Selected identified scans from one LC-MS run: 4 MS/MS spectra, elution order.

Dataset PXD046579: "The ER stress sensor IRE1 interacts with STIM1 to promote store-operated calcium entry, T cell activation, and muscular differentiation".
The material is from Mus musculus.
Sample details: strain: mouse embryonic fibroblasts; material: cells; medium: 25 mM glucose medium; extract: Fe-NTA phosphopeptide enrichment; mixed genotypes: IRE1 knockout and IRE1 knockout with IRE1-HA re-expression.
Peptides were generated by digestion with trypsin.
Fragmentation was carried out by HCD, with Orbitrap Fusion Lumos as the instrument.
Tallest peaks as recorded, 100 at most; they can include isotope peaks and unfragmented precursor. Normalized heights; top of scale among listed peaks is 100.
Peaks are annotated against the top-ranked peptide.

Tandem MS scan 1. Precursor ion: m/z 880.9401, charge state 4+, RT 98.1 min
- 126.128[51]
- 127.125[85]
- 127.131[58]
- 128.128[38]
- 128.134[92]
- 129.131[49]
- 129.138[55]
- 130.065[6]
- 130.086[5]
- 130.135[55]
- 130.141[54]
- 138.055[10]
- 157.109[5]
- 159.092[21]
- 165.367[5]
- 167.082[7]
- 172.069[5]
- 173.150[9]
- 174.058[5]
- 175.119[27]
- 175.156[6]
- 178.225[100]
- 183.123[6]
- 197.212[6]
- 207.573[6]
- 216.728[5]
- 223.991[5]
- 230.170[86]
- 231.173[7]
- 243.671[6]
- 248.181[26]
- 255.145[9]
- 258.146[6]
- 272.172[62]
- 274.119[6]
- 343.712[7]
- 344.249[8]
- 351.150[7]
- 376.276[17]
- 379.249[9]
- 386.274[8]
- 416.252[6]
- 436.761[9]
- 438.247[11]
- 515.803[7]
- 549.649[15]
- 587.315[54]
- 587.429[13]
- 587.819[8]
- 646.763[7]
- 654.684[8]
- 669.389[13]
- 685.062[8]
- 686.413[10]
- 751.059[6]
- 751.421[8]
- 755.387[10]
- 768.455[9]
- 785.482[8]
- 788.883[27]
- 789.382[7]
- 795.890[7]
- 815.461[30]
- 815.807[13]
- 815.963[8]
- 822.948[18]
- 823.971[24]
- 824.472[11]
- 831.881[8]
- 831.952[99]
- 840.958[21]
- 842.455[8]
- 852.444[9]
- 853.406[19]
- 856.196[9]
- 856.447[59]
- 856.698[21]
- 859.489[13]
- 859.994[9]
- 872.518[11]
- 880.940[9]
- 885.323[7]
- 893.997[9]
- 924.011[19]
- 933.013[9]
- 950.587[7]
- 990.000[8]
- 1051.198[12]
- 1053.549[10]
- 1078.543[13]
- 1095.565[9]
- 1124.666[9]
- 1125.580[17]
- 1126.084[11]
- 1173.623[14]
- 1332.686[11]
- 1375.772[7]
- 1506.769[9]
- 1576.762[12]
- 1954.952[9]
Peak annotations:
- 175.119: y1 +R
- 272.172: y2 +P
- 386.274: b1 +[TMT6plex]-R
- 686.413: b4 +QAT
- 343.712: b4²⁺
- 785.482: b5 +V
- 872.518: b6 +S
- 436.761: b6²⁺
- 1173.623: b8 +WD
- 587.315: b8²⁺
- 1576.762: b13
- 788.883: b13²⁺
- 853.406: b14²⁺ +E
- 157.109: y1-H2O
- 255.145: y2-NH3
- 438.247: y4-H3PO4
- 755.387: y7-H3PO4
- 1095.565: y10-H3PO4
- 823.971: y13-H3PO4²⁺
- 859.489: y14-H3PO4²⁺
- 924.011: y15-H3PO4²⁺
- 1053.549: y18-H3PO4²⁺
- 1125.580: y20-H3PO4²⁺
- 669.389: b4-NH3
- 768.455: b5-NH3
- 856.447: precursor-H3PO4⁴⁺
- 880.940: precursor⁴⁺
- 159.092: immonium W
- 230.170: cleaved tag
- 126.128: reporter
- 127.125: reporter
- 127.131: reporter
- 128.128: reporter
- 128.134: reporter
- 129.131: reporter
- 129.138: reporter
- 130.135: reporter
- 130.141: reporter
- 231.173: cleaved tag M+1
- 587.819: b8²⁺ M+1
- 789.382: b13²⁺ M+1
- 824.472: y13-H3PO4²⁺ M+1
- 856.698: precursor-H3PO4⁴⁺ M+1
- 859.994: y14-H3PO4²⁺ M+1
- 1126.084: y20-H3PO4²⁺ M+1
Possible peptides:
  [TMT6plex]-RQATVSWDSGGSDEAPPK[TMT6plex]PSRPGYPS[Phospho]PR | near certain, 99%
PTMs: a TMT 6/10/11-plex tag on the N-terminus, a TMT 6/10/11-plex tag on K18 and phosphorylation on S26
Error: +0.3 ppm
Matched intensity: 64%
Backbone bonds with an ion: 9 of 27
Source protein: Focal adhesion kinase 1 (Ptk2, P34152)
Precursor neutral mass: 3519.731 Da
Residues whose order the peaks leave open: Q2-T4, W7-D8, S9-D13, A15-S26

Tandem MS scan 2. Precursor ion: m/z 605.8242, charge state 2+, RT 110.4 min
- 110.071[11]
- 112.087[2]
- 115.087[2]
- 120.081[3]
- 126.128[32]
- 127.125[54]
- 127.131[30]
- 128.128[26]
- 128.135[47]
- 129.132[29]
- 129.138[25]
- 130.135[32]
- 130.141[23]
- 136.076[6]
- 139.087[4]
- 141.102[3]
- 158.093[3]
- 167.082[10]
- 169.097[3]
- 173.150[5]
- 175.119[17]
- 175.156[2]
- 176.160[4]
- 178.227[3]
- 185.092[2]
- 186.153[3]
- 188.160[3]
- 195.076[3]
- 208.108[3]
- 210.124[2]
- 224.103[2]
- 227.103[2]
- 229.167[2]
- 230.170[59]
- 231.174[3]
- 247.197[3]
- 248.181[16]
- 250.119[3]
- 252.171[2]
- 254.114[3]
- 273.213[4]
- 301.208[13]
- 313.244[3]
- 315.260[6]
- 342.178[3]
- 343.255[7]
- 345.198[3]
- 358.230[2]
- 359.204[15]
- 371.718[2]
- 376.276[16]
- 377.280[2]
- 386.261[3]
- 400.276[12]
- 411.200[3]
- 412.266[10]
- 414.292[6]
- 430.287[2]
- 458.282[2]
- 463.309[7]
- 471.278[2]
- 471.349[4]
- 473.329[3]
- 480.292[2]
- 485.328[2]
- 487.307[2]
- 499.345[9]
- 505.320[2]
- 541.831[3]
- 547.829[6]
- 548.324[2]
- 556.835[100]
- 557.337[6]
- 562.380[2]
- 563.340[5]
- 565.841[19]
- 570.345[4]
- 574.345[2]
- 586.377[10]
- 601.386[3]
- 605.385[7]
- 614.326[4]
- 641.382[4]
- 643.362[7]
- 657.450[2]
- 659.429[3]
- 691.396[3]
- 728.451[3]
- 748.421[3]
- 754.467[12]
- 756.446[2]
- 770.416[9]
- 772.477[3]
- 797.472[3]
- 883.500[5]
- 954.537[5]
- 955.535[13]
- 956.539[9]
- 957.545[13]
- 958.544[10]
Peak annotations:
- 175.119: y1 +R
- 359.204: y3 +PS
- 343.255: b1 +[TMT6plex]-L
- 400.276: b2 +G
- 499.345: b3 +V
- 586.377: b4 +S
- 158.093: y1-NH3
- 342.178: y3-NH3
- 614.326: y6-H3PO4
- 770.416: y8-H3PO4
- 754.467: b6-H3PO4
- 315.260: a1
- 471.349: a3
- 556.835: precursor-H3PO4²⁺
- 112.087: immonium R-NH3
- 230.170: cleaved tag
- 126.128: reporter
- 127.125: reporter
- 127.131: reporter
- 128.128: reporter
- 128.135: reporter
- 129.132: reporter
- 129.138: reporter
- 130.135: reporter
- 130.141: reporter
- 231.174: cleaved tag M+1
- 557.337: precursor-H3PO4²⁺ M+1
Possible peptides:
  [TMT6plex]-LGVSVS[Phospho]PSR | near certain, 99%
PTMs: a TMT 6/10/11-plex tag on the N-terminus and phosphorylation on S6
Error: +1.4 ppm
Matched intensity: 63%
Backbone bonds with an ion: 6 of 8
Source protein: Zinc finger CCCH domain-containing protein 18 (Zc3h18, Q0P678)
Precursor neutral mass: 1209.634 Da
Residues whose order the peaks leave open: V5-S6, P7-S8

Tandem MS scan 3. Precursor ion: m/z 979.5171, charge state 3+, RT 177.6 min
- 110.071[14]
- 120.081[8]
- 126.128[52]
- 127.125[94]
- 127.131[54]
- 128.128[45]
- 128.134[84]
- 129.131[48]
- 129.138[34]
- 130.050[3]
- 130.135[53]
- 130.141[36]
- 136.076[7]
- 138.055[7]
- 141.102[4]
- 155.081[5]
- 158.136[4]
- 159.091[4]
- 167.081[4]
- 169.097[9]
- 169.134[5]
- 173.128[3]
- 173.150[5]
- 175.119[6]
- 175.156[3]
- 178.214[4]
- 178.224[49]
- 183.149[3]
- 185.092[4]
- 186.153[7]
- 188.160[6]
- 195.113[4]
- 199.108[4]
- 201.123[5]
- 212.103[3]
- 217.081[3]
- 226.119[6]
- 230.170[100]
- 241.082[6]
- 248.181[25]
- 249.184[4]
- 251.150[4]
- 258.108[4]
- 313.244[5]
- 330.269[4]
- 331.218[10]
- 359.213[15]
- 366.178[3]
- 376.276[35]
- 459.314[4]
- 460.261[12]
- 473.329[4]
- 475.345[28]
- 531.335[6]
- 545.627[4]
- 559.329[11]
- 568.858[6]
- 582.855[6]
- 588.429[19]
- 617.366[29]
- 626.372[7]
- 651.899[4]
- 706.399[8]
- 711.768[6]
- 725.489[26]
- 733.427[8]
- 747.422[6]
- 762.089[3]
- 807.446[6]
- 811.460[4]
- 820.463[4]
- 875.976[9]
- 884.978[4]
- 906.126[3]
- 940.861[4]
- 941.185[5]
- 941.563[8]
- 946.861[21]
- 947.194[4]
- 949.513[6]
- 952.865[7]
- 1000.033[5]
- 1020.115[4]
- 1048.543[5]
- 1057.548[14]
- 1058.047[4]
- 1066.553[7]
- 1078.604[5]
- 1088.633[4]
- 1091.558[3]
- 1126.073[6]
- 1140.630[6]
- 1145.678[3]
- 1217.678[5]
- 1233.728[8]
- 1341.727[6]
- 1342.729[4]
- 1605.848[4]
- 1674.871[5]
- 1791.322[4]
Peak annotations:
- 376.276: y1 +K[TMT6plex]
- 475.345: y2 +V
- 588.429: y3 +L
- 725.489: y4 +H
- 941.563: y6 +TD
- 1088.633: y7 +F
- 1217.678: y8 +E
- 1605.848: y11 +PYQ
- 359.213: b1 +[TMT6plex]-E
- 460.261: b2 +T
- 559.329: b3 +V
- 706.399: b4 +F
- 807.446: b5 +T
- 582.855: b6²⁺ +K[TMT6plex]
- 1674.871: y12-H3PO4
- 1140.630: y15-H3PO4²⁺
- 1233.728: b7-H3PO4
- 617.366: b7-H3PO4²⁺
- 747.422: b9-H3PO4²⁺
- 811.460: b10-H3PO4²⁺
- 875.976: b11-H3PO4²⁺
- 949.513: b12-H3PO4²⁺
- 1000.033: b13-H3PO4²⁺
- 1057.548: b14-H3PO4²⁺
- 1126.073: b15-H3PO4²⁺
- 331.218: a1
- 531.335: a3
- 946.861: precursor-H3PO4³⁺
- 173.128: int(TV-CO)
- 201.123: int(TV)
- 217.081: int(TD)
- 251.150: int(HL)
- 258.108: int(QE)
- 366.178: int(DHL)
- 459.314: int(TK[TMT6plex])
- 110.071: immonium H
- 120.081: immonium F
- 136.076: immonium Y
- 230.170: cleaved tag
- 126.128: reporter
- 127.125: reporter
- 127.131: reporter
- 128.128: reporter
- 128.134: reporter
- 129.131: reporter
- 129.138: reporter
- 130.135: reporter
- 130.141: reporter
- 947.194: precursor-H3PO4³⁺ M+1
- 1058.047: b14-H3PO4²⁺ M+1
Possible peptides:
  [TMT6plex]-ETVFTK[TMT6plex]S[Phospho]PYQEFTDHLVK[TMT6plex] | near certain, 99%
PTMs: a TMT 6/10/11-plex tag on the N-terminus, a TMT 6/10/11-plex tag on K6, phosphorylation on S7 and a TMT 6/10/11-plex tag on K18
Error: -1.6 ppm
Matched intensity: 77%
Backbone bonds with an ion: 14 of 17
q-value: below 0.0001
Source protein: Small ribosomal subunit protein uS5 (Rps2, P25444)
Precursor neutral mass: 2935.529 Da
Residues whose order the peaks leave open: P8-Q10, T13-D14

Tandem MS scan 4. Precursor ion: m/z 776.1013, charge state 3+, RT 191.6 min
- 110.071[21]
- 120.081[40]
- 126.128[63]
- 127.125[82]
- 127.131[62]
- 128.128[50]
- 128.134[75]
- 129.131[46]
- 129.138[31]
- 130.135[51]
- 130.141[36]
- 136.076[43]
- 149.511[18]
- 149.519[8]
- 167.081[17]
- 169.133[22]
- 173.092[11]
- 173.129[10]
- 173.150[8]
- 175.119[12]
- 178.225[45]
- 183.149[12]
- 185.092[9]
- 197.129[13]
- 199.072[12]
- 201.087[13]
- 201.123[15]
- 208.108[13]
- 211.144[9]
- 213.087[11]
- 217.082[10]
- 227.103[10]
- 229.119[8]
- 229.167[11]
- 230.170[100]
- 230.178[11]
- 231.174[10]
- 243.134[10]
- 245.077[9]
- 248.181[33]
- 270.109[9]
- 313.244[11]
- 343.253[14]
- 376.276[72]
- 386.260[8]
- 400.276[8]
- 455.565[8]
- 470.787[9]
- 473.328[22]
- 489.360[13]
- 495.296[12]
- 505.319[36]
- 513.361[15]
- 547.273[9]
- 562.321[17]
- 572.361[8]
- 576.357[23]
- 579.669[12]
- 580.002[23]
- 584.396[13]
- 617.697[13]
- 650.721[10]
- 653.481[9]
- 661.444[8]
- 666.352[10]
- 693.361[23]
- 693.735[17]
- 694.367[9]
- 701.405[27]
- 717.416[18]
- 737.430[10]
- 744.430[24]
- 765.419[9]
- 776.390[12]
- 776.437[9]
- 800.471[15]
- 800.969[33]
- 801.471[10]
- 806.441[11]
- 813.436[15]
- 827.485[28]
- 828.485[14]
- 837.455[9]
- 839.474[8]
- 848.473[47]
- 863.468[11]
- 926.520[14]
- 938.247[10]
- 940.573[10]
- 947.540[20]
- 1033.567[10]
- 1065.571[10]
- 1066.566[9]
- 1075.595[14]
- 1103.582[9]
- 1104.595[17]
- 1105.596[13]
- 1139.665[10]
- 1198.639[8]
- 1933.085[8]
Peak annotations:
- 376.276: y1 +K[TMT6plex]
- 505.319: y2 +E
- 576.357: y3 +A
- 1033.567: y7
- 1104.595: y8 +A
- 813.436: y12²⁺
- 343.253: b1 +[TMT6plex]-I
- 701.405: b5
- 848.473: b6 +F
- 947.540: b7 +V
- 1075.595: b8 +Q
- 800.471: y5-H2O
- 473.328: a3
- 120.081: immonium F
- 230.170: cleaved tag
- 126.128: reporter
- 127.125: reporter
- 127.131: reporter
- 128.128: reporter
- 128.134: reporter
- 129.131: reporter
- 129.138: reporter
- 130.135: reporter
- 130.141: reporter
- 231.174: cleaved tag M+1
- 801.471: y5-H2O M+1
- 1105.596: y8 M+1
Possible peptides:
  [TMT6plex]-ITGEAFVQFASQELAEK[TMT6plex] | very likely, 90%
PTMs: a TMT 6/10/11-plex tag on the N-terminus and a TMT 6/10/11-plex tag on K17
Error: +8.5 ppm
Matched intensity: 50%
Backbone bonds with an ion: 10 of 16
Precursor neutral mass: 2325.282 Da
Residues whose order the peaks leave open: T2-A5, S11-L14